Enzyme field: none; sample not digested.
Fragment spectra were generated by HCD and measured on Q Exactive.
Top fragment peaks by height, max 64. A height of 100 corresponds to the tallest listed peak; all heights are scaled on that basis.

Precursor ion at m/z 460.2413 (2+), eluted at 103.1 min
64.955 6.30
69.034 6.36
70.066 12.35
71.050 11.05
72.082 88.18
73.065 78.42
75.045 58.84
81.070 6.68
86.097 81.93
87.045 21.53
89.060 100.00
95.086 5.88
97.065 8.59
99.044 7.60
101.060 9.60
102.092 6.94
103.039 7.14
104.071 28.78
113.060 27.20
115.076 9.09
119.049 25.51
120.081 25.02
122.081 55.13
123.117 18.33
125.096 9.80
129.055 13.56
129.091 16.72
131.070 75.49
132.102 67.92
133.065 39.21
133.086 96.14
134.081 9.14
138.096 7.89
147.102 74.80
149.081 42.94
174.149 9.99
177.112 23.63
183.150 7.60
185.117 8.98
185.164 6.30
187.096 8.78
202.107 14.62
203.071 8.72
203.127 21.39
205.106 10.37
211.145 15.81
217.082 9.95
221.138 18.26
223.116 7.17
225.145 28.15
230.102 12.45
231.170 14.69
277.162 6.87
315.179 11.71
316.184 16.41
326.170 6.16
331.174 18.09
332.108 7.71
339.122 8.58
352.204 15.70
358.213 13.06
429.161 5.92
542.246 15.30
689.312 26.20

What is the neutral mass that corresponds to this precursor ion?
First m/z − 1.00728, then × 2: 918.468 Da.

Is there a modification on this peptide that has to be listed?
No, none.

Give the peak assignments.
132.102 = y1 +L, 231.170 = y2 +V, 217.082 = b2 +SE, 332.108 = b3 +D, 429.161 = b4 +P, 542.246 = b5 +L, 689.312 = b6 +F, 326.170 = int DPL, 358.213 = int PLF, 70.066 = immonium P, 72.082 = immonium V, 86.097 = immonium L/I, 120.081 = immonium F

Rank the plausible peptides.
1. SEDPLFVL, probability 99%

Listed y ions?
y1 and y2.